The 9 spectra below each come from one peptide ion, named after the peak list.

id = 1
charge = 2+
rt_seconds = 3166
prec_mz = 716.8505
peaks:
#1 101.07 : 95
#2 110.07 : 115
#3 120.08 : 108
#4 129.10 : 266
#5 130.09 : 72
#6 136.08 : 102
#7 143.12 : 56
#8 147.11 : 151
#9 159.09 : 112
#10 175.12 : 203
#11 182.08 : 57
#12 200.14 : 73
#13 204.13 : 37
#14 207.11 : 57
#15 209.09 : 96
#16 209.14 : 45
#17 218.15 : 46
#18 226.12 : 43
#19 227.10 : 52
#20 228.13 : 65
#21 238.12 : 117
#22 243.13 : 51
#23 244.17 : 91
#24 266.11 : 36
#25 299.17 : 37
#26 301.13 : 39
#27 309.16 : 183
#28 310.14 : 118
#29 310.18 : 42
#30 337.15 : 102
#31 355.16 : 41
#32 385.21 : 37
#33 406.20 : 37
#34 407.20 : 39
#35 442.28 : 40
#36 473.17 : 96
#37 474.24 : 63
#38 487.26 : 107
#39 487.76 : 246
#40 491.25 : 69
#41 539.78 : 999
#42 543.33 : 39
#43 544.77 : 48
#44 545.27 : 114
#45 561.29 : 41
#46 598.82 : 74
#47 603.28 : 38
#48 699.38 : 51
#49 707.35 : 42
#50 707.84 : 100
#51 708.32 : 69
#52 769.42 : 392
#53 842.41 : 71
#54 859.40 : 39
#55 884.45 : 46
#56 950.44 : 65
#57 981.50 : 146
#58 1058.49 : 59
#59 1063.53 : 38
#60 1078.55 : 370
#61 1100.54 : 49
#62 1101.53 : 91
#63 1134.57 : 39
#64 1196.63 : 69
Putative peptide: EPGAPPDPETPAVR
Conf.: probable
Runners-up: none in contention
Interpreted peaks:
- 175.12: y1 +R
- 442.28: y4 +PAV
- 769.42: y7 +PET
- 385.21: y7^2+
- 884.45: y8 +D
- 981.50: y9 +P
- 491.25: y9^2+
- 1078.55: y10 +P
- 539.78: y10^2+
- 227.10: b2 +EP
- 355.16: b4 +GA
- 209.09: b2-18
- 266.11: b3-18
- 337.15: b4-18
- 226.12: int. PGA
- 310.14: int. PPD

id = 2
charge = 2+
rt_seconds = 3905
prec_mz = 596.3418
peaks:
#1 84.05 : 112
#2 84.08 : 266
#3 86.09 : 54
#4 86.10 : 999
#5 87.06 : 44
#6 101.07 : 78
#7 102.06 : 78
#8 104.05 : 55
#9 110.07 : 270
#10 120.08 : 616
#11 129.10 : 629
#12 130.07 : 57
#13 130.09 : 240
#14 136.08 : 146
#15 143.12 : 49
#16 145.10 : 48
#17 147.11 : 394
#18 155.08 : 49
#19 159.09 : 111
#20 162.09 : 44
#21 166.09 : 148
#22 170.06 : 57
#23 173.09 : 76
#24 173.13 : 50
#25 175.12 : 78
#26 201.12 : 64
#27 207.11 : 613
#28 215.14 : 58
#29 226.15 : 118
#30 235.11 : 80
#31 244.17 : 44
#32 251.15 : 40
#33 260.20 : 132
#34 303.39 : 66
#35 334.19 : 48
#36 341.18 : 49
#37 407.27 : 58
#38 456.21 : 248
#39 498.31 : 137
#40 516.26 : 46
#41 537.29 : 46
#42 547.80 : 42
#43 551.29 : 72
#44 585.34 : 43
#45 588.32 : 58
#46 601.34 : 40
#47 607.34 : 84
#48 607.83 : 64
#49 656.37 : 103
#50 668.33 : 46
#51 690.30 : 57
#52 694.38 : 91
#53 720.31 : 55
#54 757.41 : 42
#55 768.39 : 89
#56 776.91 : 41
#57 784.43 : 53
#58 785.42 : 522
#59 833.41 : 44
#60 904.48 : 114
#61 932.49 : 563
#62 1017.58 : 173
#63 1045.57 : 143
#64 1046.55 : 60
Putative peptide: RILDSAEFIK
Conf.: confident
Runners-up: none in contention
Interpreted peaks:
- 147.11: y1 +K
- 260.20: y2 +I
- 407.27: y3 +F
- 607.34: y5 +AE
- 694.38: y6 +S
- 498.31: b4
- 585.34: b5 +S
- 656.37: b6 +A
- 785.42: b7 +E
- 932.49: b8 +F
- 1045.57: b9 +I
- 129.10: y1-18
- 130.09: y1-17
- 904.48: y8-18
- 768.39: b7-17
- 1017.58: a9
- 84.05: imm. E-18
- 84.08: imm. K-17
- 86.10: imm. L/I
- 102.06: imm. E
- 120.08: imm. F

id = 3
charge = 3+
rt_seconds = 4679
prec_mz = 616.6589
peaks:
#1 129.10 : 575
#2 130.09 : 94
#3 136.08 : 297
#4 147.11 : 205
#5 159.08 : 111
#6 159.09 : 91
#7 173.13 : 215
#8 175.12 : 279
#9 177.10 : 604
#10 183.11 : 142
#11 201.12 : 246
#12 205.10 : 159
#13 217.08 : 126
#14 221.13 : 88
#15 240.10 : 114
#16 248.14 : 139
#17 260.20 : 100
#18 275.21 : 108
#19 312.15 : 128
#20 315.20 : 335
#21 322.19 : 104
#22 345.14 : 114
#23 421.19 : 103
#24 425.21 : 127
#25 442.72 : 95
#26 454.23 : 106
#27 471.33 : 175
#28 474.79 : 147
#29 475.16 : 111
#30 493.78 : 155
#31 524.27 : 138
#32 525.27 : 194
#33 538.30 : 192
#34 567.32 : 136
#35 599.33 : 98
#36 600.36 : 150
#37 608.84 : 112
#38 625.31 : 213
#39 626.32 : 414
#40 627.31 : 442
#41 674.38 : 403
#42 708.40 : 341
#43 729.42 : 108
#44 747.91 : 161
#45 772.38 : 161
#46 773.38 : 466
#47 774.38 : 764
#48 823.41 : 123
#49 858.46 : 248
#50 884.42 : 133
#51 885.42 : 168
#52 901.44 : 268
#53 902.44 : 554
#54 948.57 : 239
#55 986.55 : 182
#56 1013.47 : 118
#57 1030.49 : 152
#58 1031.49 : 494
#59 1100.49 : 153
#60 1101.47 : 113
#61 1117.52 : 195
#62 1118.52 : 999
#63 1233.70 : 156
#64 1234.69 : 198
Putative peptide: QIIEEQSGSYIWVPAK
Conf.: probable
Runners-up: none in contention
Interpreted peaks:
- 147.11: y1 +K
- 315.20: y3 +PA
- 600.36: y5 +WV
- 885.42: b8
- 129.10: y1-18
- 130.09: y1-17
- 201.12: y2-17
- 1117.52: b10-18
- 1118.52: b10-17
- 136.08: imm. Y
- 159.09: imm. W

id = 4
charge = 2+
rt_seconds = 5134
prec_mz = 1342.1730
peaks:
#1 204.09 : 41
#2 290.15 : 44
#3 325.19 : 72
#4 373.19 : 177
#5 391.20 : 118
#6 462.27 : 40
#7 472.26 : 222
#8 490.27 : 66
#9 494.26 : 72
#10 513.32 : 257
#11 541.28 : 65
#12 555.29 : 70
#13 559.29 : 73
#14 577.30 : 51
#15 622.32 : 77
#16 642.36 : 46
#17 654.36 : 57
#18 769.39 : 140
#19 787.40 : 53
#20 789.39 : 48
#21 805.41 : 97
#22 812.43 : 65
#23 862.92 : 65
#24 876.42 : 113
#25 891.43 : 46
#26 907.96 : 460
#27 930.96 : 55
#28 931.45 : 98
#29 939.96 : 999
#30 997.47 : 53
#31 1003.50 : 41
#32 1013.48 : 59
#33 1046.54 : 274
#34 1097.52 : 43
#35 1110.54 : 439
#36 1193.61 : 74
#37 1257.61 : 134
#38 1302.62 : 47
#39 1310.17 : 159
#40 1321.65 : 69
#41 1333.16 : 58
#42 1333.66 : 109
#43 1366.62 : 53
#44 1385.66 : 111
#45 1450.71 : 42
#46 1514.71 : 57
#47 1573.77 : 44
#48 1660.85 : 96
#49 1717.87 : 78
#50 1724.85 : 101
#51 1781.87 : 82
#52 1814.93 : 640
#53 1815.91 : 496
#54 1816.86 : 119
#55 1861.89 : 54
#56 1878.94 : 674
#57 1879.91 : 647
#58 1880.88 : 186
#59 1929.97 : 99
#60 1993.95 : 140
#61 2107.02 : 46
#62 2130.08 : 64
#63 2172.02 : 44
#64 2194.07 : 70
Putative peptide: AAFTVSLDPGPLEQFPHSM(+15.99)EPQLR
Conf.: confident
Runners-up: none in contention
Interpreted peaks:
- 513.32: y4
- 642.36: y5 +E
- 789.39: y6 +M(+15.99)
- 876.42: y7 +S
- 1013.48: y8 +H
- 1110.54: y9 +P
- 1257.61: y10 +F
- 1385.66: y11 +Q
- 1514.71: y12 +E
- 1724.85: y14 +PL
- 862.92: y14^2+
- 1781.87: y15 +G
- 891.43: y15^2+
- 1878.94: y16 +P
- 939.96: y16^2+
- 1993.95: y17 +D
- 997.47: y17^2+
- 2107.02: y18 +L
- 2194.07: y19 +S
- 1097.52: y19^2+
- 290.15: b3 +AAF
- 391.20: b4 +T
- 490.27: b5 +V
- 577.30: b6 +S
- 805.41: b8 +LD
- 812.43: y7-64
- 1046.54: y9-64
- 1193.61: y10-64
- 1450.71: y12-64
- 1660.85: y14-64
- 1717.87: y15-64
- 1861.89: y16-17
- 907.96: y16-64^2+
- 930.96: y16-18^2+
- 931.45: y16-17^2+
- 373.19: b4-18
- 472.26: b5-18
- 559.29: b6-18
- 787.40: b8-18
- 462.27: a5
- 1310.17: precursor-64^2+
- 1333.16: precursor-18^2+
- 1333.66: precursor-17^2+
- 494.26: int. PGPLE
- 622.32: int. PGPLEQ

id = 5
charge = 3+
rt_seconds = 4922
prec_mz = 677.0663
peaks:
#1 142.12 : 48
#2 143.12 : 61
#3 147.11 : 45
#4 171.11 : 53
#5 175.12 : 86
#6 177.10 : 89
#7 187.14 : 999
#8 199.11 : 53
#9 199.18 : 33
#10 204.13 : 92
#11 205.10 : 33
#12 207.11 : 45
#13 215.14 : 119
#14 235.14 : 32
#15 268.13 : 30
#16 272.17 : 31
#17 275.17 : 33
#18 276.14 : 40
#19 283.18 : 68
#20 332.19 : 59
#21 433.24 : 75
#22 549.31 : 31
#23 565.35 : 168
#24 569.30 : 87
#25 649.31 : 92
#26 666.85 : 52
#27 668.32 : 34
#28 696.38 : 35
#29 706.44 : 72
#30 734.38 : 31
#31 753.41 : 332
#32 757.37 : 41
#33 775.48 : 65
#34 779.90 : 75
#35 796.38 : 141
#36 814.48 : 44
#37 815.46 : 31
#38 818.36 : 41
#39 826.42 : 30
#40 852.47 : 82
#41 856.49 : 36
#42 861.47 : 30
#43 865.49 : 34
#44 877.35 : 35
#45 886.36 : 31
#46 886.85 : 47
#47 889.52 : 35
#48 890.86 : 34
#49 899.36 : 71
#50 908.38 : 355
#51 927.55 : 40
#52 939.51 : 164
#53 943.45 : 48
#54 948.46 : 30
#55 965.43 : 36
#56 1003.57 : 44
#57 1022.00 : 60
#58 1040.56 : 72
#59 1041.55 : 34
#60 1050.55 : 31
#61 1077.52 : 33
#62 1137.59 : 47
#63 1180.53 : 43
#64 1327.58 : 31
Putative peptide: KLTVSVGEIVNGGPLPPVPR
Conf.: probable
Runners-up: none in contention
Interpreted peaks:
- 175.12: y1 +R
- 272.17: y2 +P
- 565.35: y5 +PPV
- 283.18: y5^2+
- 775.48: y7 +PL
- 889.52: y9 +GG
- 1003.57: y10 +N
- 814.48: b8
- 927.55: b9 +I

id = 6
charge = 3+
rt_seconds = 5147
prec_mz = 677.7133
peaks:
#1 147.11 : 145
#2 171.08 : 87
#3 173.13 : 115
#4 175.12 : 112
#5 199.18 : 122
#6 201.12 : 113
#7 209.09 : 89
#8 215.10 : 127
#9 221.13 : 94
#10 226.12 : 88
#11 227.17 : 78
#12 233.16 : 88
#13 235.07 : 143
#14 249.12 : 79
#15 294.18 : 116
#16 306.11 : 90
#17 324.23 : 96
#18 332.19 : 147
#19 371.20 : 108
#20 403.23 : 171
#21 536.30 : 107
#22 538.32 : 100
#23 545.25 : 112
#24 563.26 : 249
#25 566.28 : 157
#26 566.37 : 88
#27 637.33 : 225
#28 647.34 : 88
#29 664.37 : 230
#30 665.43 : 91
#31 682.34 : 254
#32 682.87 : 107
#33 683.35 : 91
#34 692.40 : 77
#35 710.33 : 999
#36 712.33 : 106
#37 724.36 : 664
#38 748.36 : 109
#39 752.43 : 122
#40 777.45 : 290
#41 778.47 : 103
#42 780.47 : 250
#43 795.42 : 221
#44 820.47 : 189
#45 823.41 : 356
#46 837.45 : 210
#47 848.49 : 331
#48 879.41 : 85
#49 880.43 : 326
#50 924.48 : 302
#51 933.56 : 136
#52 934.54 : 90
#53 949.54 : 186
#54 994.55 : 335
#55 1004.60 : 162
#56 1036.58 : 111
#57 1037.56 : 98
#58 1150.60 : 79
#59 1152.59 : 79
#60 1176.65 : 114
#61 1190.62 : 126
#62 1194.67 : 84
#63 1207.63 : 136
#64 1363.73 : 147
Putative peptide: NKPLLVDVDLSLSAYANAK
Conf.: confident
Runners-up: none in contention
Interpreted peaks:
- 147.11: y1 +K
- 332.19: y3 +NA
- 403.23: y4 +A
- 566.28: y5 +Y
- 637.33: y6 +A
- 724.36: y7 +S
- 837.45: y8 +L
- 924.48: y9 +S
- 1037.56: y10 +L
- 1152.59: y11 +D
- 566.37: b5
- 665.43: b6 +V
- 780.47: b7 +D
- 994.55: b9 +VD
- 1194.67: b11 +LS
- 201.12: y2-17
- 226.12: b2-17
- 1176.65: b11-18
- 324.23: int. PLL
- 538.32: int. PLLVD

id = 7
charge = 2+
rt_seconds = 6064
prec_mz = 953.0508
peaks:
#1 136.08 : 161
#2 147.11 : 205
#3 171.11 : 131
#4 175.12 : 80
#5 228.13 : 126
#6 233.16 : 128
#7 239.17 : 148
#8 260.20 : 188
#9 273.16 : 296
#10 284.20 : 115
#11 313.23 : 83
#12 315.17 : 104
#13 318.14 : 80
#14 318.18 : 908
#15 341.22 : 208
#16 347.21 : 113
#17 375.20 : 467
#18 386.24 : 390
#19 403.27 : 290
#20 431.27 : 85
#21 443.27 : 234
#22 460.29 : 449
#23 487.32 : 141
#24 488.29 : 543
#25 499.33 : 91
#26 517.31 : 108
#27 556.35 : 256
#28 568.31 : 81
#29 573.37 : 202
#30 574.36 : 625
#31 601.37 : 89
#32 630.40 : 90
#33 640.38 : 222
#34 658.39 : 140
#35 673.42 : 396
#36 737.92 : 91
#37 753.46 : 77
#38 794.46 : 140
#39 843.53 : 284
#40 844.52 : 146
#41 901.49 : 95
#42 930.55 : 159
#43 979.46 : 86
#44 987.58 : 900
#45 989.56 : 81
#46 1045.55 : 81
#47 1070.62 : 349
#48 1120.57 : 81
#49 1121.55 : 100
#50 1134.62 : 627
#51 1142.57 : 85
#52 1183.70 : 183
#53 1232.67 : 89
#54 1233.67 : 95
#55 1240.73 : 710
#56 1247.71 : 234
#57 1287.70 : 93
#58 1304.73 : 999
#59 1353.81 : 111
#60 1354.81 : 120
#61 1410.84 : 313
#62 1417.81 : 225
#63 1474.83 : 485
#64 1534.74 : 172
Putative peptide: IGFLGLGLM(+15.99)GSGIVSNLLK
Conf.: confident
Runners-up: none in contention
Interpreted peaks:
- 147.11: y1 +K
- 260.20: y2 +L
- 487.32: y4 +NL
- 574.36: y5 +S
- 673.42: y6 +V
- 843.53: y8 +GI
- 930.55: y9 +S
- 987.58: y10 +G
- 1134.62: y11 +M(+15.99)
- 1247.71: y12 +L
- 1304.73: y13 +G
- 1417.81: y14 +L
- 1474.83: y15 +G
- 737.92: y15^2+
- 794.46: y16^2+ +L
- 171.11: b2 +IG
- 318.18: b3 +F
- 431.27: b4 +L
- 488.29: b5 +G
- 601.37: b6 +L
- 658.39: b7 +G
- 1232.67: b13
- 556.35: y5-18
- 1070.62: y11-64
- 1183.70: y12-64
- 1240.73: y13-64
- 1287.70: y13-17
- 1353.81: y14-64
- 1410.84: y15-64
- 640.38: b7-18
- 753.46: b8-18
- 403.27: a4
- 460.29: a5
- 573.37: a6
- 630.40: a7
- 228.13: int. NL
- 284.20: int. LGL
- 315.17: int. SNL
- 341.22: int. NLL
- 375.20: int. GFLG
- 1233.67: b13 M+1
- 1354.81: y14-64 M+1

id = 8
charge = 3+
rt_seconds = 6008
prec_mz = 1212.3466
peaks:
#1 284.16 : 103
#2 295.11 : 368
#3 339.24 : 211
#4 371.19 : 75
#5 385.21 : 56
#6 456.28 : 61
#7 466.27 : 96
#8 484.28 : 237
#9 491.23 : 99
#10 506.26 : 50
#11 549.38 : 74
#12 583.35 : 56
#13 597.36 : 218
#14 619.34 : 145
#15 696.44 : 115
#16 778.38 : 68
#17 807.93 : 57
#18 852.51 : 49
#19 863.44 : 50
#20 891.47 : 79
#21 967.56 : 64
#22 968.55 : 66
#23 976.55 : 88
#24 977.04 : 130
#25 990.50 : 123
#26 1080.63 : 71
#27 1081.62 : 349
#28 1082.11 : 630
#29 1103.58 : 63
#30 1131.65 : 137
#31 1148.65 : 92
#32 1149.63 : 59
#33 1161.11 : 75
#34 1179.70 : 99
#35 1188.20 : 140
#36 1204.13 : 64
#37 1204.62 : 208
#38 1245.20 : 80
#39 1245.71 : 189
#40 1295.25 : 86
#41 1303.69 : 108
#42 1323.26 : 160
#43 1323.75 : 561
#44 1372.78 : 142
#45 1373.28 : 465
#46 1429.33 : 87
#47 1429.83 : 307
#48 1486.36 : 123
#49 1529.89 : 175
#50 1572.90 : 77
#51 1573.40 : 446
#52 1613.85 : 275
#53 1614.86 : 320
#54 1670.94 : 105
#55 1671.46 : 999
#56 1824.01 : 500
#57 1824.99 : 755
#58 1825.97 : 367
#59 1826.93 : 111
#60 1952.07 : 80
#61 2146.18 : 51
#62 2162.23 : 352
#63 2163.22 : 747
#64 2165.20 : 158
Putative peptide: FM(+15.99)PVSSLIVGVDLVPIKPLPNVVTLQQDITTER
Conf.: probable
Runners-up: none in contention
Interpreted peaks:
- 506.26: y4
- 619.34: y5 +I
- 990.50: y8 +QQD
- 1103.58: y9 +L
- 1204.62: y10 +T
- 1303.69: y11 +V
- 1613.85: y14 +PNV
- 1824.01: y16 +PL
- 1952.07: y17 +K
- 976.55: y17^2+
- 2162.23: y19 +PI
- 1081.62: y19^2+
- 1245.20: y22^2+ +DLV
- 1372.78: y25^2+ +VGV
- 1429.33: y26^2+ +I
- 1572.90: y29^2+ +SSL
- 1670.94: y31^2+ +PV
- 295.11: b2 +FM(+15.99)
- 491.23: b4 +PV
- 778.38: b7 +SSL
- 891.47: b8 +I
- 1323.26: b25^2+
- 284.16: int. PVS
- 339.24: int. PIK
- 371.19: int. PVSS
- 385.21: int. GVDL
- 484.28: int. PVSSL
- 549.38: int. PIKPL
- 597.36: int. PVSSLI
- 977.04: y17^2+ M+1
- 1082.11: y19^2+ M+1
- 1245.71: y22^2+ M+1
- 1614.86: y14 M+1
- 2163.22: y19 M+1

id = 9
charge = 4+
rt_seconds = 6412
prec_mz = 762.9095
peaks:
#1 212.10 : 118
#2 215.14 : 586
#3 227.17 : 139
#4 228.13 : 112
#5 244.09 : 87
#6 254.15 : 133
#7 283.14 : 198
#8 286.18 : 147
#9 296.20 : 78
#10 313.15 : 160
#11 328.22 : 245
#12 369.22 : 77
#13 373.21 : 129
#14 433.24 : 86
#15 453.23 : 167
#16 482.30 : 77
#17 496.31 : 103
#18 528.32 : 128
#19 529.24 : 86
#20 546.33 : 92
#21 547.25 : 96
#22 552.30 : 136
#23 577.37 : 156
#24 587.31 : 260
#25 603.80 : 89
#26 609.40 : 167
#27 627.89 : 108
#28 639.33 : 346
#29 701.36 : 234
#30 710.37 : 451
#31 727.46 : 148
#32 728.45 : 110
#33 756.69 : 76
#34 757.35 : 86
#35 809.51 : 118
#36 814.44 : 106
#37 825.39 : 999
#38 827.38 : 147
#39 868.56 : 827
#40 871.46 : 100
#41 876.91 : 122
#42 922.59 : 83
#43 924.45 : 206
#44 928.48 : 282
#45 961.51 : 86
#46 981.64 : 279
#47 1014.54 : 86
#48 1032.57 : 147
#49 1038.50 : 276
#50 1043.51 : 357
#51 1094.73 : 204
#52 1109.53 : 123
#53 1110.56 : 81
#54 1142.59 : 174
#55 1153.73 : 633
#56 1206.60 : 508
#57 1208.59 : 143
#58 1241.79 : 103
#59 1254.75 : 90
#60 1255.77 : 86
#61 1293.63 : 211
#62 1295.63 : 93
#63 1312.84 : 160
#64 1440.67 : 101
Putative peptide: TILLSVISLLNEPNTFSPANVDASVMFR
Conf.: confident
Runners-up: none in contention
Interpreted peaks:
- 453.23: y3 +MFR
- 552.30: y4 +V
- 639.33: y5 +S
- 710.37: y6 +A
- 825.39: y7 +D
- 924.45: y8 +V
- 1038.50: y9 +N
- 1109.53: y10 +A
- 1206.60: y11 +P
- 603.80: y11^2+
- 1293.63: y12 +S
- 1440.67: y13 +F
- 876.91: y16^2+ +PNT
- 215.14: b2 +TI
- 328.22: b3 +L
- 1295.63: y24-18^2+
- 609.40: b6-18
- 809.51: b8-18
- 922.59: b9-18
- 212.10: int. PN
- 227.17: int. IL
- 228.13: int. LN
- 244.09: int. NE
- 283.14: int. PAN
- 313.15: int. PNT
- 547.25: int. PNTFS

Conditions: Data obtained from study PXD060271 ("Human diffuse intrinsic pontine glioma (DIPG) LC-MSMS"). This one is from Homo sapiens. The study examines how H3.3K27M oncohistones drive CREB5/ID1 expression to sustain stem-like states in diffuse intrinsic pontine glioma (DIPG) cells, and how CREB5 works with the chromatin remodeler BRG1. This dataset is an anti-Flag immunoprecipitation mass spectrometry experiment in DIPG cells, comparing a Flag-tagged bait with an empty vector control. Digest: trypsin. Fragmentation: HCD; instrument: Q Exactive HF.